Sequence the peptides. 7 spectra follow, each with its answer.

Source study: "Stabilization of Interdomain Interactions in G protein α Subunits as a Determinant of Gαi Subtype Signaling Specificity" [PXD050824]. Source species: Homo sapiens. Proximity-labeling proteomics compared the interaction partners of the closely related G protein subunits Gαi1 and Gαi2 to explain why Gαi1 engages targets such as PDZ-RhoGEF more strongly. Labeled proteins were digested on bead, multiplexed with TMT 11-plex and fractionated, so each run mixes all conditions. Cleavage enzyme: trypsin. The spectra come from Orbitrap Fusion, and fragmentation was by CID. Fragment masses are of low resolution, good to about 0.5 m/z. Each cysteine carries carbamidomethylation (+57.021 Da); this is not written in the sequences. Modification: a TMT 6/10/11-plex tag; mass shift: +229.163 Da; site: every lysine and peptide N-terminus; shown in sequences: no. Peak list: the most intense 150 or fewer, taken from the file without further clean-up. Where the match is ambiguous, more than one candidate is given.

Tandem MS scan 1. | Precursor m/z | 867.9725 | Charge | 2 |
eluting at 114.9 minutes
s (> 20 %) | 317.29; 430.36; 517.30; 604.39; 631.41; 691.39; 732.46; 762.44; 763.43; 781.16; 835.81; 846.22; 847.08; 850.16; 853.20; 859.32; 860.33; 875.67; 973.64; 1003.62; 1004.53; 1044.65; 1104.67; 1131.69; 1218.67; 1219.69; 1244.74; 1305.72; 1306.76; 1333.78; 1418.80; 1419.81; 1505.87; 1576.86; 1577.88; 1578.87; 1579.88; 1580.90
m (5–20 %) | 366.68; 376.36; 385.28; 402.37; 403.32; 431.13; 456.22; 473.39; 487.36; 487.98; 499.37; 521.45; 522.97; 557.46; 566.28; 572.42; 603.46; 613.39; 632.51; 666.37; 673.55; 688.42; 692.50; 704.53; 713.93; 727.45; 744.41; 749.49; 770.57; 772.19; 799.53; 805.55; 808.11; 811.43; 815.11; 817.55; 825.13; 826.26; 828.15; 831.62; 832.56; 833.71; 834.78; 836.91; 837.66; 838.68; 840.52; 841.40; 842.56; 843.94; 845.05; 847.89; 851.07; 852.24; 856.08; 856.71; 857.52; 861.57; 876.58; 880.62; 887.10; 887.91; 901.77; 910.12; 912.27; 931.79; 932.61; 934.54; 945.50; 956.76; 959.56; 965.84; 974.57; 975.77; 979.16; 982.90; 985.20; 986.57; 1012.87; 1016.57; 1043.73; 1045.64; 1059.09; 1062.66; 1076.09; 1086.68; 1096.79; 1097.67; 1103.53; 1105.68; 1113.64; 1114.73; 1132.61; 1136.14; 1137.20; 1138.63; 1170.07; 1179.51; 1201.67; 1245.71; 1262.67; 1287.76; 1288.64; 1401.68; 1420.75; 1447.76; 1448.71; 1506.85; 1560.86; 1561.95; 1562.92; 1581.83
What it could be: {"SLSNTQLASMANLR": "99%"}
Mods: only the fixed ones | Explained intensity: 53% | Backbone bonds with an ion: 13 of 13 | Residues whose order the peaks leave open: none
Peak assignments: prec-H2O++ 859.32 | b(8) 1044.65 | y(12) 1305.72 | b(7) 973.64 | y(7) 762.44 | y(11) 1218.67 | y(6) 691.39 | b(5) 732.46 | y(9) 1003.62 | y(10) 1104.67 | y(12) isotope 1306.76 | b(9) 1131.69 | b(2) 430.36 | y(13) 1418.80 | y(5) 604.39 | b(10)-H2O 1244.74 | y(13) isotope 1419.81 | b(1) 317.29 | y(8) 875.67 | b(4) 631.41 | y(9) isotope 1004.53 | b(11) 1333.78 | b(3) 517.30 | y(7) isotope 763.43 | y(11) isotope 1219.69 | b(7) isotope 974.57 | b(8) isotope 1045.64 | a(6) 832.56 | b(13) 1560.86 | a(2) or y(3) 402.37 | b(12) isotope 1448.71 | b(6)-H2O 842.56 | y(10) isotope 1105.68 | b(12) 1447.76 | b(10) 1262.67 | y(4) 473.39 | b(9)-H2O 1113.64 | b(9) isotope 1132.61 | y(8) isotope 876.58 | b(13) isotope 1561.95 | b(3)-H2O 499.37 | y(9)-NH3 986.57 | y(3)-NH3 385.28 | a(4) 603.46 | y(6) isotope 692.50 | a(5) 704.53 | y(11)-NH3 1201.67 | b(4) isotope 632.51 | y(10)-H2O 1086.68 | y(8)-H2O 857.52 | y(12)-NH3 1288.64 | y(12)-H2O 1287.76 | b(4)-H2O 613.39 | y(13)-NH3 1401.68 | y(7)-H2O 744.41

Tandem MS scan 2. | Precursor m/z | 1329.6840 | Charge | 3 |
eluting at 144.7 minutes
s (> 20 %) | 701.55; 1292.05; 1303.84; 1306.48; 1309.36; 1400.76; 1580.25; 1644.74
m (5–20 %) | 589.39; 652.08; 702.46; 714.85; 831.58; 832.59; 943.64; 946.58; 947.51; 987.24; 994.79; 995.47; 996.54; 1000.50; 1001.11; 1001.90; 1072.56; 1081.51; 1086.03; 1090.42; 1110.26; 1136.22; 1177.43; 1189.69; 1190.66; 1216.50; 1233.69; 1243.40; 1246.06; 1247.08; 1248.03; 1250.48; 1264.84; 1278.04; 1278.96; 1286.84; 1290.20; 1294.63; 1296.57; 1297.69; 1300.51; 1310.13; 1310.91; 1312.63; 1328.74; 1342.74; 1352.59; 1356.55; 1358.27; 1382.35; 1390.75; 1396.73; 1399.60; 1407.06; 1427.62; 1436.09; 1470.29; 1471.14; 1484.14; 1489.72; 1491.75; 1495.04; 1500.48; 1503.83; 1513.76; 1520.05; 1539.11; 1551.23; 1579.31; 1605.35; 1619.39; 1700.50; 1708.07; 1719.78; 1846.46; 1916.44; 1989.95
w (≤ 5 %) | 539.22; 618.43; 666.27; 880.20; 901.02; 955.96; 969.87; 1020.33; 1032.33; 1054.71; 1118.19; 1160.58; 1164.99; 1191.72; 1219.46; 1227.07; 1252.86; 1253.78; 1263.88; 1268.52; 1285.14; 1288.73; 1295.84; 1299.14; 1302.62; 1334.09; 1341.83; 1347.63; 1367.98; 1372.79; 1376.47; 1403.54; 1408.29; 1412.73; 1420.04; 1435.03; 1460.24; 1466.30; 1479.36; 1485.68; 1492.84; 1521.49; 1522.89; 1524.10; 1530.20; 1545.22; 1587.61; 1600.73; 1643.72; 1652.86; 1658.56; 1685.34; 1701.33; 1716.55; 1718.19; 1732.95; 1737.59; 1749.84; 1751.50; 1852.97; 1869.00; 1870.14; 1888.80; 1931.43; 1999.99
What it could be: {"RAEDYPIDLYYLMDLSYSMKDDLENVK": "90%"}
Mods: only the fixed ones | Explained intensity: 11% | Backbone bonds with an ion: 6 of 26 | Residues whose order the peaks leave open: R1-D8, Y10-D14, L15-D21, L23-E24, N25-K27
Peak assignments: b(4) or y(4)-NH3 701.55 | y(8)-H2O 1400.76 | b(8) 1189.69 | y(13)++ 1000.50 | y(5) 831.58 | y(19)++ 1399.60 | y(3) 589.39 | y(5) isotope 832.59 | y(6) 946.58 | b(9) 1302.62

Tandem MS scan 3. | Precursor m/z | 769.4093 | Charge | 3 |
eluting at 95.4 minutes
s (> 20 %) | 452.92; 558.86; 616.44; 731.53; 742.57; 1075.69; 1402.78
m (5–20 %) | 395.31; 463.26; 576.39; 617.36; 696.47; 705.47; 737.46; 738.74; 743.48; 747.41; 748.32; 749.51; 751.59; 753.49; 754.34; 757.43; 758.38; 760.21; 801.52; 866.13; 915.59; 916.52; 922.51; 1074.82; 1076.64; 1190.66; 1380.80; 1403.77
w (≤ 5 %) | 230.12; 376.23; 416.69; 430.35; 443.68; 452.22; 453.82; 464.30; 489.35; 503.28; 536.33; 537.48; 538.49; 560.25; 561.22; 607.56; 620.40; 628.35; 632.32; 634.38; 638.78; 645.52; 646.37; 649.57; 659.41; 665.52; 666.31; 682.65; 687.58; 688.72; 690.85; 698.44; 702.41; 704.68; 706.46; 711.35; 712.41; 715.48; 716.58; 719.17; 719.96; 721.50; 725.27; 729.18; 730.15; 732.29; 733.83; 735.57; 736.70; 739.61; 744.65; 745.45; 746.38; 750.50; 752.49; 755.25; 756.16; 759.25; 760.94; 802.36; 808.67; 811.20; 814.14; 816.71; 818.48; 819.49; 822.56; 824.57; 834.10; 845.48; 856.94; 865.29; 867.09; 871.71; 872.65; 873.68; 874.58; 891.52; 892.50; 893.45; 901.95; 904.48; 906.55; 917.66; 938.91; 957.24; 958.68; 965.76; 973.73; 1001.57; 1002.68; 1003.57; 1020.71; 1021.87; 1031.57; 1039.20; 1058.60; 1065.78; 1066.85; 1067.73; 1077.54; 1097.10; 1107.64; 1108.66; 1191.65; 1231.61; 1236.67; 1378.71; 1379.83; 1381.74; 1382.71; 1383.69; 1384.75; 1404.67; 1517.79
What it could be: {"SKDDPDDCPIELSK": "99%"}
Mods: only the fixed ones | Explained intensity: 43% | Backbone bonds with an ion: 11 of 13 | Residues whose order the peaks leave open: S1-D3
Peak assignments: b(4)++ 452.92 | b(7)++ 616.44 | y(7) 1075.69 | b(6)++ 558.86 | y(10) 1402.78 | b(11)++ 866.13 | b(3)++ 395.31 | b(8)++ 696.47 | y(7) isotope 1076.64 | y(3) 576.39 | y(4) 705.47 | y(10) isotope 1403.77 | y(6) 915.59 | b(10)++ or y(5)-NH3 801.52 | b(12)++ 922.51 | y(8) 1190.66 | y(2) 463.26 | y(6) isotope 916.52 | y(8) isotope 1191.65 | b(4) 904.48 | y(1) 376.23 | y(11) 1517.79 | b(5) 1001.57 | y(5) 818.48 | y(4) isotope 706.46 | b(7) 1231.61 | y(2) isotope 464.30 | y(5) isotope 819.49 | b(5) isotope 1002.68

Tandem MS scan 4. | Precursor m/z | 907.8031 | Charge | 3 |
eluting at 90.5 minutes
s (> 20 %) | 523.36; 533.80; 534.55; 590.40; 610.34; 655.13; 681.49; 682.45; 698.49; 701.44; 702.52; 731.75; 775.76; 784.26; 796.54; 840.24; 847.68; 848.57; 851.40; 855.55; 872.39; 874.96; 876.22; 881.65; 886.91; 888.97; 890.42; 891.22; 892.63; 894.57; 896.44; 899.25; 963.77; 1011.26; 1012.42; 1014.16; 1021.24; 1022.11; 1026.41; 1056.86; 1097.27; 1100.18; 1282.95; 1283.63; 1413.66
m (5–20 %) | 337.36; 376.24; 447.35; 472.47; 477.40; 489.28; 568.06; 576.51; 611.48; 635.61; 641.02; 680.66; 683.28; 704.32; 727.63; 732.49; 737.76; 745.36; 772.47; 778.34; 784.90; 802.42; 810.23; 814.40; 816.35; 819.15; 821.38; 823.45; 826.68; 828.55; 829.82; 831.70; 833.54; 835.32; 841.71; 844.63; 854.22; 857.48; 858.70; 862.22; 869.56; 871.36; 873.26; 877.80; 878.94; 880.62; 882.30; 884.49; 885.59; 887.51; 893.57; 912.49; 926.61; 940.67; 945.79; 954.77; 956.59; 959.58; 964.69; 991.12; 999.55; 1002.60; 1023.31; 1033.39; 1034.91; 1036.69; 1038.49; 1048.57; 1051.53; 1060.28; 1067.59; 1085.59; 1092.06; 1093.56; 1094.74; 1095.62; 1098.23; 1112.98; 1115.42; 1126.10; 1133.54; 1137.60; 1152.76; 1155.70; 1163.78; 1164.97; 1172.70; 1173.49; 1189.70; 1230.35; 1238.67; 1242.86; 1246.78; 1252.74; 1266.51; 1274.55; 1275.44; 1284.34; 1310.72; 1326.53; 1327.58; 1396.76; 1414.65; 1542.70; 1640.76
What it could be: {"NKPGPNIESGNEDDDASFK": "99%"}
Mods: only the fixed ones | Explained intensity: 31% | Backbone bonds with an ion: 16 of 18 | Residues whose order the peaks leave open: P3-G4
Peak assignments: b(15)++ 1021.24 | b(8)++ 655.13 | y(4) 681.49 | y(5) 796.54 | b(14)++ 963.77 | b(11)++ 784.26 | b(12)++ 848.57 | b(16)++ 1056.86 | y(3) 610.34 | y(7) 1026.41 | b(9)++ 698.49 | y(4) isotope 682.45 | b(4) 855.55 | b(2) 701.44 | y(11) 1413.66 | y(17)++ 1011.26 | b(17)++ 1100.18 | y(2) 523.36 | y(11) isotope 1414.65 | y(14)++ 885.59 | y(8) 1155.70 | b(18)++ 1173.49 | y(1) 376.24 | y(13)++ 828.55 | y(3) isotope 611.48 | y(10) 1326.53 | y(18)++ 1189.70 | y(9)++ 635.61 | y(12) 1542.70

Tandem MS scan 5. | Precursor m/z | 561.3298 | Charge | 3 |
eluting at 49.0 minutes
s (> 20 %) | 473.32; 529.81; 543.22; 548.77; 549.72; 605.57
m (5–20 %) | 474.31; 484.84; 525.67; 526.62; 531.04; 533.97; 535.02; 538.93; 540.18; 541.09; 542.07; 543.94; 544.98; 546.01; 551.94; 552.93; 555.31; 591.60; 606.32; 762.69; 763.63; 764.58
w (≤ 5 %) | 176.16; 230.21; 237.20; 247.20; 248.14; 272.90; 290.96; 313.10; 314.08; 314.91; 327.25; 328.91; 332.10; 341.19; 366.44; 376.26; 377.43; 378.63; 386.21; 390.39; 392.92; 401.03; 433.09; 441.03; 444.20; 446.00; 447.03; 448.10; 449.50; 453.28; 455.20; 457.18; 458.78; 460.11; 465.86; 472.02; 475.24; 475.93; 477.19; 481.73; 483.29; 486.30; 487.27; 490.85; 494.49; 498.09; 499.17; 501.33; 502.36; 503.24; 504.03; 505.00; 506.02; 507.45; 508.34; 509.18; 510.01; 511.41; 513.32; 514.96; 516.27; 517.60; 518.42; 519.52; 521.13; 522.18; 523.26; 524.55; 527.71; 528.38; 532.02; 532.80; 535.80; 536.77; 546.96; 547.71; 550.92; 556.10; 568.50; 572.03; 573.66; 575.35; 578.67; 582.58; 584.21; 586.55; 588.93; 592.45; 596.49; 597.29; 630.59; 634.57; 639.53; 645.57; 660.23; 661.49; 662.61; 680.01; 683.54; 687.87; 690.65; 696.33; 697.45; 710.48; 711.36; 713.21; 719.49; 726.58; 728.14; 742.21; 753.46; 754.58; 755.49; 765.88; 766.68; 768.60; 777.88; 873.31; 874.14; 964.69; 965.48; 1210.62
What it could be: {"RSHSSPSQIPK": "99%"}
Mods: only the fixed ones | Explained intensity: 19% | Backbone bonds with an ion: 3 of 10 | Residues whose order the peaks leave open: R1-H3, S4-Q8, I9-P10
Peak assignments: y(2) or b(2) 473.32 | y(9)++ or b(9)++ 605.57 | b(8)++ 548.77 | b(8)-H2O++ or b(8)-NH3++ 540.18 | prec-H2O+++ 555.31 | y(1) 376.26 | y(8)++ 536.77

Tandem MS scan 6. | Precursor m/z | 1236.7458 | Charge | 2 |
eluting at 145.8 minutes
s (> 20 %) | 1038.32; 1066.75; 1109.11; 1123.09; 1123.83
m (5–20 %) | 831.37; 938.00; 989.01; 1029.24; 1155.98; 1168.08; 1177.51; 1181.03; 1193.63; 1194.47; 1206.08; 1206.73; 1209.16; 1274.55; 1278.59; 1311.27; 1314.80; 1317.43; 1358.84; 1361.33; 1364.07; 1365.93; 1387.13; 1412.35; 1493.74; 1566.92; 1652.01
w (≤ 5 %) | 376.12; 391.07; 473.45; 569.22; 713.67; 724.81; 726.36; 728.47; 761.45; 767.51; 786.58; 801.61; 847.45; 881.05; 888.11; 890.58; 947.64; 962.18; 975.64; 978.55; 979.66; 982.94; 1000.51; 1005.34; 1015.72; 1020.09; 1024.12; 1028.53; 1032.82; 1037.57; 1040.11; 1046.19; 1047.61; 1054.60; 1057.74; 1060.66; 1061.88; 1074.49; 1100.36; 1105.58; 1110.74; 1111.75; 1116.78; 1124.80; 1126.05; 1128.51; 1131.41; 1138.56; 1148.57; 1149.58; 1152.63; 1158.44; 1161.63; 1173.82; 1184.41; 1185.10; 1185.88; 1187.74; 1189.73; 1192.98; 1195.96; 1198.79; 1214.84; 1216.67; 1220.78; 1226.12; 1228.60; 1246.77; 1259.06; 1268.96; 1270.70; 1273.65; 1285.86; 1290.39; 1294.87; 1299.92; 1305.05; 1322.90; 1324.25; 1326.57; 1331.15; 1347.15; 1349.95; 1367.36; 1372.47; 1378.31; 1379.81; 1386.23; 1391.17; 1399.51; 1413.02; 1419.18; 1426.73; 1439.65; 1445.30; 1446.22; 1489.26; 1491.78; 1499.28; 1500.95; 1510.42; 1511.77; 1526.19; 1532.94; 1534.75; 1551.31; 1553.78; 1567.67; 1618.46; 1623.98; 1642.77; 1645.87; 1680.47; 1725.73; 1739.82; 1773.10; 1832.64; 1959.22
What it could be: {"IAYSLLGLKDQVNTVGIPI": "85%", "other": "15%"}
Mods: only the fixed ones | Explained intensity: 17% | Backbone bonds with an ion: 6 of 18 | Residues whose order the peaks leave open: I1-L6, G7-L8, K9-D10, V12-N13, T14-I17, P18-I19
Peak assignments: b(17)++ 1123.09 | b(13)++ 938.00 | b(11)++ 831.37 | b(10) 1532.94 | b(6) 890.58 | b(8) 1060.66

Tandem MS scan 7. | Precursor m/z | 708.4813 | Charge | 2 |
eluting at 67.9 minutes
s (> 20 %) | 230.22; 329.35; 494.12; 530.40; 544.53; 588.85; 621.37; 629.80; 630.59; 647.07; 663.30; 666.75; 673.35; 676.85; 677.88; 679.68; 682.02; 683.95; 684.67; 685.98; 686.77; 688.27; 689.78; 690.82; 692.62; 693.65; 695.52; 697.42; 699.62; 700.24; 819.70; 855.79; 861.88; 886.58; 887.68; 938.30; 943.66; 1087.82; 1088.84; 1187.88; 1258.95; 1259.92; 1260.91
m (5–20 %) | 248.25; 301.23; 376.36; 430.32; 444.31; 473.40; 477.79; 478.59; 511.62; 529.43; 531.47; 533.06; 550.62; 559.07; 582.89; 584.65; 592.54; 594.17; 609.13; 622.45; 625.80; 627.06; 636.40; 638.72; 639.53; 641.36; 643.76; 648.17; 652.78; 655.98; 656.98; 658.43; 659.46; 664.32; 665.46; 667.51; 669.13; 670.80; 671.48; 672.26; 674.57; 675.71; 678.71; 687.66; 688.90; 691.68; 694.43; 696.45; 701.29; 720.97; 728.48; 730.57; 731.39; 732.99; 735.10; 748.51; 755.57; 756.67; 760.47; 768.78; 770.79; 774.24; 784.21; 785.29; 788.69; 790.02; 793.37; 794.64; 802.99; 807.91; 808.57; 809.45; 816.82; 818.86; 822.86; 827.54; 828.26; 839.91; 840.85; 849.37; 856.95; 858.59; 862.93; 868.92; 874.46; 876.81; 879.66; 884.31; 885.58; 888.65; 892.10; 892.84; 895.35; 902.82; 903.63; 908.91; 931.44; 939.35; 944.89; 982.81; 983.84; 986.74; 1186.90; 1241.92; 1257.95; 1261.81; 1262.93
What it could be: {"VTVKGPK": "90%"}
Mods: only the fixed ones | Explained intensity: 17% | Backbone bonds with an ion: 6 of 6 | Residues whose order the peaks leave open: none
Peak assignments: b(4) 886.58 | y(3) 530.40 | y(4) 887.68 | y(6)++ 544.53 | prec-H2O++ 699.62 | y(6) 1087.82 | y(6) isotope 1088.84 | b(1) 329.35 | b(5) 943.66 | y(4) isotope 888.65 | y(1) 376.36 | y(2) 473.40 | b(3) 529.43 | y(5) 986.74 | a(1) 301.23 | y(3) isotope 531.47 | b(2) 430.32